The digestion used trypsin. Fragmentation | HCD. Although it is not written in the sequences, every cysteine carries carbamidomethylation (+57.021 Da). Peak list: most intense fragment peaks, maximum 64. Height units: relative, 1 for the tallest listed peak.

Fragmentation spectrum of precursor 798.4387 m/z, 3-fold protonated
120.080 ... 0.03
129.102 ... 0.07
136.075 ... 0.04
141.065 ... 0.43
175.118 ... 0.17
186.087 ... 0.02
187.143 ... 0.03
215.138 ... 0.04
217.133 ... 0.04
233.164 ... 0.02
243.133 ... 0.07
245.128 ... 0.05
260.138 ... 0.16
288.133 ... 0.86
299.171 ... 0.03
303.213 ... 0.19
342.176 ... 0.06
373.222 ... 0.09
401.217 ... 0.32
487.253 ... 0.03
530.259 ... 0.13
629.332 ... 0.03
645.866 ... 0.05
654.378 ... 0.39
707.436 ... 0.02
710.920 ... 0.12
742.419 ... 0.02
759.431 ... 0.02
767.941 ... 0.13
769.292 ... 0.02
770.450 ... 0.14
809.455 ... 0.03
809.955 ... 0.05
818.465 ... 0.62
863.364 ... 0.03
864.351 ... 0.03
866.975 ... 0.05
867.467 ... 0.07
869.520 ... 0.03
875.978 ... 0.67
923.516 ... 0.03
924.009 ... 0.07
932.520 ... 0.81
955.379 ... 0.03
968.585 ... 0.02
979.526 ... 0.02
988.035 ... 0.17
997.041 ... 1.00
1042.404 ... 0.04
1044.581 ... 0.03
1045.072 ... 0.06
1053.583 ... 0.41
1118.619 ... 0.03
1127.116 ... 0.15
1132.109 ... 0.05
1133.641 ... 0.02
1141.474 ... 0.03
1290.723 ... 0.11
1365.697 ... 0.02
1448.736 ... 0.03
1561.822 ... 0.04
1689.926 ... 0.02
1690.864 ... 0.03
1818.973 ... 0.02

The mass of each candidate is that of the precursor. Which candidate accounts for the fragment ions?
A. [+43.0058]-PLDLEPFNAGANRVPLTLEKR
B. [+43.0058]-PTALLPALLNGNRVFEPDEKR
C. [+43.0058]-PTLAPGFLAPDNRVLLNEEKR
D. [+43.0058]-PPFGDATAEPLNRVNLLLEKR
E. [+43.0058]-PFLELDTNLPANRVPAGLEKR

E. How many b and y ions does each candidate match? 4 for A, 5 for B, 4 for C, 4 for D and 17 for E.

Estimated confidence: almost certain
Assigned peaks: 120.080 immonium F, 141.065 b_1, 175.118 y_1, 186.087 internal AN, 215.138 internal LE-CO, 243.133 internal LE, 260.138 a_2, 288.133 b_2, 303.213 y_2, 373.222 a_3, 401.217 b_3, 530.259 b_4, 645.866 y_12-NH3(2+), 654.378 y_12(2+), 710.920 y_13(2+), 759.431 y_14-NH3(2+), 767.941 y_14(2+), 770.450 y_7, 809.455 y_15-H2O(2+), 809.955 y_15-NH3(2+), 818.465 y_15(2+), 866.975 y_16-H2O(2+), 867.467 y_16-NH3(2+), 869.520 y_8, 875.978 y_16(2+), 923.516 y_17-H2O(2+), 924.009 y_17-NH3(2+), 932.520 y_17(2+), 988.035 y_18-H2O(2+), 997.041 y_18(2+), 1044.581 y_19-H2O(2+), 1045.072 y_19-NH3(2+), 1053.583 y_19(2+), 1127.116 y_20(2+), 1290.723 y_12-NH3